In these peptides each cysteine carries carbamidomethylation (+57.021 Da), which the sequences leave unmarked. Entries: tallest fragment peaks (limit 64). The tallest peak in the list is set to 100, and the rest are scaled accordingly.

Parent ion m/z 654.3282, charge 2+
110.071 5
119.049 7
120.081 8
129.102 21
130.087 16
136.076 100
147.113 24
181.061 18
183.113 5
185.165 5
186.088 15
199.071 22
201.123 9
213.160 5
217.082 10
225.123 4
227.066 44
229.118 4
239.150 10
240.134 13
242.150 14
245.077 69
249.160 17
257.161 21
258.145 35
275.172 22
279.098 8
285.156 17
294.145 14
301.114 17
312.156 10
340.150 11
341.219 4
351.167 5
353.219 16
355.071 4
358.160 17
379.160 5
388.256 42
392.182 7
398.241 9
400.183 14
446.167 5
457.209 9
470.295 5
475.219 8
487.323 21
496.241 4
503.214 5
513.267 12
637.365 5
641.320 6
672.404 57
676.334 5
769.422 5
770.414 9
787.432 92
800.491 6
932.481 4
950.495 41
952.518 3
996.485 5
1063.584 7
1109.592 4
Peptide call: EDLYDGQVLQK
Estimated probability: 99%
Molecular formula: C57H90N14O21
Theoretical neutral mass: 1306.6405 Da
Measured neutral mass: 1306.642 Da
Assigned peaks: 147.113: y1, 275.172: y2, 388.256: y3, 487.323: y4, 672.404: y6, 787.432: y7, 950.495: y8, 1063.584: y9, 245.077: b2, 358.160: b3, 129.102: y1-18, 130.087: y1-17, 257.161: y2-18, 258.145: y2-17, 470.295: y4-17, 769.422: y7-18, 932.481: y8-18, 227.066: b2-18, 340.150: b3-18, 503.214: b4-18, 217.082: a2, 185.165: internal VL-28, 186.088: internal GQ, 201.123: internal DL-28, 213.160: internal VL, 229.118: internal DL, 242.150: internal LQ, 279.098: internal YD, 285.156: internal GQV, 301.114: internal DGQ, 341.219: internal QVL, 392.182: internal DLY, 398.241: internal GQVL, 400.183: internal DGQV, 136.076: Imm-Y

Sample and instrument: The sample originates from Homo sapiens. The peptide ions were fragmented by HCD.